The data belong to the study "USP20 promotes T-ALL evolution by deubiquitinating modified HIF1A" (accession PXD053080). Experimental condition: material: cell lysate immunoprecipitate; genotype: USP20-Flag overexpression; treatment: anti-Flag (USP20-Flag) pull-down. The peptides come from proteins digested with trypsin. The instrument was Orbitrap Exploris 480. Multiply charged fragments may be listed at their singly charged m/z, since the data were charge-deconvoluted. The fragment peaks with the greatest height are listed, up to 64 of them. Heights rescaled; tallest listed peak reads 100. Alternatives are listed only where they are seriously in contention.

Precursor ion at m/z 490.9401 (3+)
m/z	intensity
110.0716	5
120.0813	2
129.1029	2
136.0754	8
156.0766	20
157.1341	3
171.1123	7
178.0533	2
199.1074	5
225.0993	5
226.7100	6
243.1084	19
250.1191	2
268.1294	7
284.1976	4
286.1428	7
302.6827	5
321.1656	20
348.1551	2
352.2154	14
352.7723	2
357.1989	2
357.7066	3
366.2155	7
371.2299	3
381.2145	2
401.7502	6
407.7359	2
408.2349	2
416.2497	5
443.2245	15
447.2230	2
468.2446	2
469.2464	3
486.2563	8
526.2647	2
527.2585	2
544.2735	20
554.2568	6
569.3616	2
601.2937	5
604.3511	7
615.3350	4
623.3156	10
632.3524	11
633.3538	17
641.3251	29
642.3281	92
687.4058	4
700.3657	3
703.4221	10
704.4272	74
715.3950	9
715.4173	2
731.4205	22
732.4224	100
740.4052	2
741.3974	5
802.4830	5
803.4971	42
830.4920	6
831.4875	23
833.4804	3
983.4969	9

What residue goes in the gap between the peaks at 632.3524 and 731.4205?
The residue mass of valine (V) is 99.0684, which matches the gap of 99.0681.

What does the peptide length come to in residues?
It contains 13 residues.

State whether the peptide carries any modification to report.
Modifications to report: none.

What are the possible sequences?
KRPSYVVPTSLSH - 99%

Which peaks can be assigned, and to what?
- 156.0766: y1
- 243.1084: y2
- 443.2245: y4
- 544.2735: y5
- 641.3251: y6
- 321.1656: y6^2
- 740.4052: y7
- 632.3524: b5
- 731.4205: b6
- 366.2155: b6^2
- 830.4920: b7
- 225.0993: y2-H2O
- 526.2647: y5-H2O
- 623.3156: y6-H2O
- 357.7066: b6-NH3^2
- 703.4221: a6
- 348.1551: PSY internal
- 447.2230: PSYV internal
- 486.2563: PTSLS internal
- 110.0716: Imm-H
- 136.0754: Imm-Y

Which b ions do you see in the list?
b5, b6 and b7.

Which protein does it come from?
Ubiquitin carboxyl-terminal hydrolase 20 (USP20, Q9Y2K6), residues 203 to 215.